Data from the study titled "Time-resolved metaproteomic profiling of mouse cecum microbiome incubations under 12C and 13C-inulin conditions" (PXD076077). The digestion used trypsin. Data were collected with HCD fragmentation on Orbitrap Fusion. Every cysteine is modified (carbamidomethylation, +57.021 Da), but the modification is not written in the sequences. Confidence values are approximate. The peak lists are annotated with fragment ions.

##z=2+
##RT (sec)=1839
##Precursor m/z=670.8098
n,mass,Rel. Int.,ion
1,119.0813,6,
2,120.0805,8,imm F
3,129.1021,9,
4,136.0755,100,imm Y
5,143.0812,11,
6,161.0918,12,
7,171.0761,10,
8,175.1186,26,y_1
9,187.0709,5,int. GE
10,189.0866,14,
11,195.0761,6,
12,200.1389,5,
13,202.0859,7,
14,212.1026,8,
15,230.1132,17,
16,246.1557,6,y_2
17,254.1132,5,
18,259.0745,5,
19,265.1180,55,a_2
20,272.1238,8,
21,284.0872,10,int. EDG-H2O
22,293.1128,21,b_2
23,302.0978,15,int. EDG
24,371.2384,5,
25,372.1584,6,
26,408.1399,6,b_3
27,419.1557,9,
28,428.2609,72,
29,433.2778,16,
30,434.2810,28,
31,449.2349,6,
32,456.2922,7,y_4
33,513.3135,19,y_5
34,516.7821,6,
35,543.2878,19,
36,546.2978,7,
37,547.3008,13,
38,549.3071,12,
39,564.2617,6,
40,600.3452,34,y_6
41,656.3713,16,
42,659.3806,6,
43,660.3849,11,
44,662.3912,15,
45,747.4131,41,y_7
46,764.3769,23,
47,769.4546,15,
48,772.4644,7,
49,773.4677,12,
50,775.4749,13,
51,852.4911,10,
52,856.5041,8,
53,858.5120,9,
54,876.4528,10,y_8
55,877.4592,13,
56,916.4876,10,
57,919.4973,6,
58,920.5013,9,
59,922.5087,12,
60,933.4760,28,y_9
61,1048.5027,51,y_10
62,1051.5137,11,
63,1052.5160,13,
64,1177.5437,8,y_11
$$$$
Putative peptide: YEDGEFSGPIAR
Estimated probability: 99%
Modifications: none | Bonds covered: 10 of 11 | Measured neutral mass: 1339.605 Da